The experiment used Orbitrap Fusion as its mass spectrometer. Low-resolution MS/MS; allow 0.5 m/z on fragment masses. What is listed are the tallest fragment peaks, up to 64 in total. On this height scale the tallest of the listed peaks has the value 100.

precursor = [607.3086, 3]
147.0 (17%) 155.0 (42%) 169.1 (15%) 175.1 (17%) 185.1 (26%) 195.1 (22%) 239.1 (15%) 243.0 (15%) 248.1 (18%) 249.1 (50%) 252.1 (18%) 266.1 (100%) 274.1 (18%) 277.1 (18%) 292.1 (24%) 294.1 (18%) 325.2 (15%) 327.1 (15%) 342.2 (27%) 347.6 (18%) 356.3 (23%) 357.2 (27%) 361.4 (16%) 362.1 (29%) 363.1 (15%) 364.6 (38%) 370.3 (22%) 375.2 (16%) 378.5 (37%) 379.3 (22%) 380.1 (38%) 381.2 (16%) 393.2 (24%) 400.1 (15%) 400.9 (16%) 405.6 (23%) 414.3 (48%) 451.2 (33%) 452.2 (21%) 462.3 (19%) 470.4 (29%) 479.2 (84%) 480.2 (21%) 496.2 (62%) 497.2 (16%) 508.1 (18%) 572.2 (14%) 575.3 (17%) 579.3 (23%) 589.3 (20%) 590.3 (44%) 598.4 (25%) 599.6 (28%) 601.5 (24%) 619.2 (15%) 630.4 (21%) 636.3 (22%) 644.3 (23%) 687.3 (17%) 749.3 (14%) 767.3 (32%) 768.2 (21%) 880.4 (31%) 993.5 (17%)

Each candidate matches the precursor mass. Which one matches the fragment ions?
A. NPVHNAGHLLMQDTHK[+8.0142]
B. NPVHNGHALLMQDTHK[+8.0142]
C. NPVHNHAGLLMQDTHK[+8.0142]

B, that is, NPVHNGHALLMQDTHK[+8.0142]. Matched b and y fragment ions: 13 for A, 16 for B and 13 for C.

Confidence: near certain, 99%
Marked peaks:
155.0: y1
195.1: b2-NH3
274.1: y2-H2O
292.1: y2
294.1: b3-NH3
375.2: y3-H2O
378.5: b7^2
393.2: y3
414.3: b8^2
508.1: y4
619.2: b6
636.3: y5
687.3: y12^2
749.3: y6-H2O
767.3: y6
880.4: y7
993.5: y8